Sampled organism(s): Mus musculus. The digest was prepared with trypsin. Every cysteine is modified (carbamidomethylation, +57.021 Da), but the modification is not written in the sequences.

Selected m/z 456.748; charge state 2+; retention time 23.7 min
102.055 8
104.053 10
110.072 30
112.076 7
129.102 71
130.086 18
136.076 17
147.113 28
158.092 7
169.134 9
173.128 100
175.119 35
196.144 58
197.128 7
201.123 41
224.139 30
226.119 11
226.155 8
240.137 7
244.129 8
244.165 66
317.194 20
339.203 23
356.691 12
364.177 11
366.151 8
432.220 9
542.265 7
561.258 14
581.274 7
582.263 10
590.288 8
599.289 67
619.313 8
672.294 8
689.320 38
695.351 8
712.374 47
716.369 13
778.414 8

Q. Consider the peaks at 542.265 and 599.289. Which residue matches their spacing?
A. A difference of 57.024 is observed; it matches glycine (G), residue mass 57.021.

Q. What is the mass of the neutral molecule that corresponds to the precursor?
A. 911.481 Da, from (m/z − 1.00728) × 2.

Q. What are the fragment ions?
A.
- a2, 173.128
- y1-H2O, 129.102
- y6, 599.289
- y7, 712.374
- b2, 201.123
- imm. H, 110.072
- y1, 147.113
- y1-NH3, 130.086
- y7++, 356.691
- y6-NH3, 582.263
- y7-NH3, 695.351
- internal GGNH, 366.151
- y6-H2O, 581.274
- y5, 542.265

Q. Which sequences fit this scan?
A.
* SLIGGNHSK	99%

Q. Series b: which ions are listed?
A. b2.

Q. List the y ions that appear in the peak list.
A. y1, y5, y6 and y7.

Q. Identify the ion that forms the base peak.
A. Peak at m/z 173.128, assigned a2: the first 2 residues (SL), charge 1+, minus CO.